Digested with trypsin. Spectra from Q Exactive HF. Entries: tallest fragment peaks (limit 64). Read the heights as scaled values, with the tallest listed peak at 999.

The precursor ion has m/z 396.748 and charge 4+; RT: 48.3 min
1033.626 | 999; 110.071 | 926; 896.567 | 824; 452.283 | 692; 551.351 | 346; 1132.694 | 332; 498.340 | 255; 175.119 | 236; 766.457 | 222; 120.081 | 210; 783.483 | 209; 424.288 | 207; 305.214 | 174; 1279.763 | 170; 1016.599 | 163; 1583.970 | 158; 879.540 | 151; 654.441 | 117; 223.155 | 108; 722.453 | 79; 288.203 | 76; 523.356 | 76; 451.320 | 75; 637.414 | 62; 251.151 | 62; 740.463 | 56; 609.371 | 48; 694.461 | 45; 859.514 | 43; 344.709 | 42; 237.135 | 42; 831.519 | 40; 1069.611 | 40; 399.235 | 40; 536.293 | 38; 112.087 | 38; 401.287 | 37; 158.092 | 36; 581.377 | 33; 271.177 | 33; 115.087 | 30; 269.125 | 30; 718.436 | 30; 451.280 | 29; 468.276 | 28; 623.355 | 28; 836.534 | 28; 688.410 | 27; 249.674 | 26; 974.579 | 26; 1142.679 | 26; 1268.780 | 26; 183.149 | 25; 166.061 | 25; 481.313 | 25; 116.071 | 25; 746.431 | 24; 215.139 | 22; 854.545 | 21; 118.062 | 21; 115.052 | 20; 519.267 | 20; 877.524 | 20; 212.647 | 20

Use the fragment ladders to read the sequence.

The 4+ precursor at m/z 396.748 corresponds to a neutral mass of 1582.963 Da.

Beginning at water plus a proton (19.018), read the y ions from the C-terminus:
y1 175.119: +156.101 = R
y2 288.203: +113.084 = L/I
y3 401.287: +113.084 = L/I
y4 498.340: +97.053 = P
y5 654.441: +156.101 = R
y6 783.483: +129.042 = E
y7 896.567: +113.084 = L/I
y8 1033.626: +137.059 = H
y9 1132.694: +99.068 = V
The last y ion falls 451.28 short of MH+, which corresponds to F with the terminal +304.21

For the b series, read from the N-terminus and start from a proton (1.007):
b1 452.283: +451.276 = F with the terminal +304.21
b2 551.351: +99.068 = V
b3 688.410: +137.059 = H

The matching peptide is [+304.2071]-FVHIERPILR; 1582.963 Da is its calculated mass. The masses do not tell L from I, so that choice is not read from the ladders.

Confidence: 99%
Fragment matches:
* 1033.626 = y(8)
* 110.071 = imm. H
* 896.567 = y(7)
* 452.283 = b(1)
* 551.351 = b(2)
* 1132.694 = y(9)
* 498.340 = y(4)
* 175.119 = y(1)
* 766.457 = y(6)-NH3
* 120.081 = imm. F
* 783.483 = y(6)
* 424.288 = a(1)
* 305.214 = tag ion
* 1016.599 = y(8)-NH3
* 1583.970 = p
* 879.540 = y(7)-NH3
* 654.441 = y(5)
* 223.155 = internal HI-CO
* 288.203 = y(2)
* 523.356 = a(2)
* 637.414 = y(5)-NH3
* 251.151 = internal HI
* 344.709 = b(3)++
* 237.135 = internal VH
* 1069.611 = b(6)-NH3
* 399.235 = internal IER
* 536.293 = internal HIER
* 112.087 = imm. R-NH3
* 401.287 = y(3)
* 158.092 = y(1)-NH3
* 271.177 = y(2)-NH3
* 688.410 = b(3)
* 249.674 = y(4)++
* 481.313 = y(4)-NH3